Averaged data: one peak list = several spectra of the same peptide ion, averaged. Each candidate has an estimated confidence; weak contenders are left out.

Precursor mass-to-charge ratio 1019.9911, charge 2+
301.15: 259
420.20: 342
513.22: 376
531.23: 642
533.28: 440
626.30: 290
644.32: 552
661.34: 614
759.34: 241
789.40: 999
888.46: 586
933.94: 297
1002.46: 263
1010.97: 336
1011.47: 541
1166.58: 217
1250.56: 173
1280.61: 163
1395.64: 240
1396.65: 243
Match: TAQTEIDNFMVQQLDGTK
Probability correct: 0.99
Not ruled out: none
Modifications: none
Share of listed intensity explained: 97%
Cleavages seen: 11 of 17
Organism: Zea mays
Residues the ladder does not order: T1-A2, T4-E5, F9-M10, D15-K18
Explained peaks:
| m/z | ion |
|---|---|
| 420.20 | y4 |
| 533.28 | y5 |
| 661.34 | y6 |
| 789.40 | y7 |
| 888.46 | y8 |
| 1166.58 | y10 |
| 1280.61 | y11 |
| 1395.64 | y12 |
| 933.94 | y16++ |
| 301.15 | b3 |
| 531.23 | b5 |
| 644.32 | b6 |
| 759.34 | b7 |
| 1250.56 | b11 |
| 513.22 | b5-H2O |
| 626.30 | b6-H2O |
| 1010.97 | parent-H2O++ |
| 1011.47 | parent-NH3++ |
| 1396.65 | y12 13C |

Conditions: In terms of species, the sample is from Zea mays. Fragmentation by CID.